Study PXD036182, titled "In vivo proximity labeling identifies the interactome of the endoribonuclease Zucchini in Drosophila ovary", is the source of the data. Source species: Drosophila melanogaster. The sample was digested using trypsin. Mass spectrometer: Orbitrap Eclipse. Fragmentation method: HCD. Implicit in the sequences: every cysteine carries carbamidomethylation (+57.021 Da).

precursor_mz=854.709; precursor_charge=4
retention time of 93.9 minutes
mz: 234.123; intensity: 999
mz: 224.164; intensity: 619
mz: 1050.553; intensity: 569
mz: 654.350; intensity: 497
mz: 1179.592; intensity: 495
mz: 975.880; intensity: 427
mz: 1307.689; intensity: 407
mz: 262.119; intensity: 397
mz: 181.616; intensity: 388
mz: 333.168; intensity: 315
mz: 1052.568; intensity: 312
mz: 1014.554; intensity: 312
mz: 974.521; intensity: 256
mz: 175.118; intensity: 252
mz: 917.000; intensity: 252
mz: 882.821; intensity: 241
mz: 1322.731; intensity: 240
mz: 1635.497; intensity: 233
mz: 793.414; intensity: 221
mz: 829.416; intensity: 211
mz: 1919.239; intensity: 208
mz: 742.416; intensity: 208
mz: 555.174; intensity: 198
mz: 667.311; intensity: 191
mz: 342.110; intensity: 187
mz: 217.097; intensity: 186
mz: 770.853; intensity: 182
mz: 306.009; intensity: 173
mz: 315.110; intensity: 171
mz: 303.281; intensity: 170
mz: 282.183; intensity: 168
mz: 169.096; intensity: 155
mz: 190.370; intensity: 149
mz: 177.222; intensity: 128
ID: NFNDPAIADGKIVIDLIDAIKEGSINYELVR
Probability correct: 90%
Mods: none
Monoisotopic mass: 3414.8035 Da
Neutral mass: 3414.807 Da
Stretches of unproven order: N1-F2, N3-D4, P5-I7, A8-I14, L16-I20, G23-I25, N26-V30
Ion assignments:
234.123  a2
1050.553  y9
654.350  y11^2
1179.592  y10
975.880  y27^3
1307.689  y11
262.119  b2
974.521  y17^2
175.118  y1
917.000  y16^2
1322.731  y24^2
793.414  y6
282.183  int PAI
169.096  int PA